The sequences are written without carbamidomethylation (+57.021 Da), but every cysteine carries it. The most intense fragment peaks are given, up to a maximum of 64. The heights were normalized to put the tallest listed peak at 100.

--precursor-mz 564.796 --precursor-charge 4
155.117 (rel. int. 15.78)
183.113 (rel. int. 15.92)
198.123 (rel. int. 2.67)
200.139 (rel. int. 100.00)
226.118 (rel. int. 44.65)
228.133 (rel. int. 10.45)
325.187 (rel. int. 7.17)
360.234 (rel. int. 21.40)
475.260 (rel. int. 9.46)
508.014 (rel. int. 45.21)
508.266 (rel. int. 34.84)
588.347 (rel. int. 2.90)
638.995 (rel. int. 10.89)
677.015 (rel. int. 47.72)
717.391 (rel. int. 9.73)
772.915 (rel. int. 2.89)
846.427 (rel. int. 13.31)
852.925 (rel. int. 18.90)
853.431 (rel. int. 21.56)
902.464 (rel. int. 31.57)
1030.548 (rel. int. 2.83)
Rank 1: NIPQVCGSLKEALEELDKGR
Match probability: 99%
Other candidates: none found
Calculated mass: 2255.1580 Da
Bond coverage: 11 of 19
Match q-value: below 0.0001
Protein: Glutamine synthetase (glnA, Q88CY3)
Protein positions: 406-425
Species: Pseudomonas putida
Neutral mass: 2255.155 Da
Order not shown by the fragments: N1-I2, G7-E11, A12-L13, K18-R20
Assignments:
ion	m/z
y3	360.234
y4	475.260
y5	588.347
y6	717.391
y7	846.427
y9	1030.548
y14++	772.915
y15++	852.925
y16++	902.464
y18+++	677.015
y18++++	508.014
b2	228.133
b3	325.187
a2	200.139
internal-PQ-CO	198.123
internal-PQ	226.118
y18++++ isotope	508.266
y15++ isotope	853.431

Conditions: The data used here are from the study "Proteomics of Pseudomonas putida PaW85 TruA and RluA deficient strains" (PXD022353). The sample was prepared from Pseudomonas putida KT2440. Sample details: strain: PaW85 (KT2440 isogenic); material: whole cells; genotype: wild type; medium: M9 glucose + casamino acids; time: mid-log phase. Proteolysis: trypsin. Acquired on LTQ Orbitrap XL.